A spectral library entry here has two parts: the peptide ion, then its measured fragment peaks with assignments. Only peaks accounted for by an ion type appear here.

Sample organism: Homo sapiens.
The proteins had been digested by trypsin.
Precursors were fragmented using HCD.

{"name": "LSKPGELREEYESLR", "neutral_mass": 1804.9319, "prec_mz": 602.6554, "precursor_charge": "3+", "productMz": [102.056, 136.077, 173.130, 175.120, 201.125, 375.239, 493.253, 493.584, 535.951, 596.984, 597.811, 690.846, 730.860, 739.372, 803.418, 846.936, 847.437, 925.440], "relInt": [2.0, 4.4, 5.0, 6.0, 8.3, 2.3, 3.2, 4.0, 8.2, 2.3, 6.8, 6.7, 3.6, 100.0, 6.5, 9.3, 11.3, 1.9], "label": ["immonium E", "immonium Y", "a(2)", "y(1)", "b(2)", "y(3)", "y(12)^3", "y(12)^3 13C", "y(13)^3", "precursor-NH3^3", "y(9)^2", "y(11)^2", "y(12)-NH3^2", "y(12)^2", "y(13)^2", "y(14)^2", "y(14)^2 13C", "y(7)"]}
Estimated probability: 99%